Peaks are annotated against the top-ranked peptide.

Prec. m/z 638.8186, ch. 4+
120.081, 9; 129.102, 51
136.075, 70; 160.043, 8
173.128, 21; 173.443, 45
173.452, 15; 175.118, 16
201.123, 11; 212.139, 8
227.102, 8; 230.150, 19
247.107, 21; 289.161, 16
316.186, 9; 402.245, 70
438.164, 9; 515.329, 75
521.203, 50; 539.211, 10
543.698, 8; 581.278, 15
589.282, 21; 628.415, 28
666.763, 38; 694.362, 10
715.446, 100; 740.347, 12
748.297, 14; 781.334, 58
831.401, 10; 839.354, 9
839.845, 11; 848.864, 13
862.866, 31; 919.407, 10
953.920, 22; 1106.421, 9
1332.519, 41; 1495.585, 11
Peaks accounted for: y1+ +R = 175.12; y2+ +N = 289.16; y3+ +L = 402.25; y4+ +I = 515.33; y5+ +L = 628.42; y6+ +S = 715.45; b2+ +TK = 230.15; b13++ = 781.33; b14++ +Y = 862.87; b15++ +L = 919.41; b2-H2O+ = 212.14; b16-H2O++ = 953.92; int(LS-CO) = 173.13; int(LS) = 201.12; int(PE) = 227.10; immonium Y = 136.08
Possible identities:
1. TKPESERMPC(cam)TEDYLSLILNR (very likely)
Calculated mass: 2551.2411 Da; Mass error: +1.7 ppm; Matched intensity: 56%; Bonds covered: 9 of 20; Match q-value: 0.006; Source protein: Albumin (ALB, P02769); Location: 462-482; Organism: Bos taurus; Termini: one end was not made by the enzyme; Residues whose order the peaks leave open: T1-K2, P3-D13

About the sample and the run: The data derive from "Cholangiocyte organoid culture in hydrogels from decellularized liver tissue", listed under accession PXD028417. Sampled organism(s): Homo sapiens. Human intrahepatic cholangiocyte organoids were grown in hydrogels made from decellularized human liver extracellular matrix or in mouse tumor-derived basement membrane extract. Cells were labelled with heavy SILAC amino acids so that cell-produced proteins could be separated from hydrogel-derived ECM, and cell-free hydrogels served as negative controls. Protein cleavage by trypsin. Instrument: Orbitrap Fusion, HCD.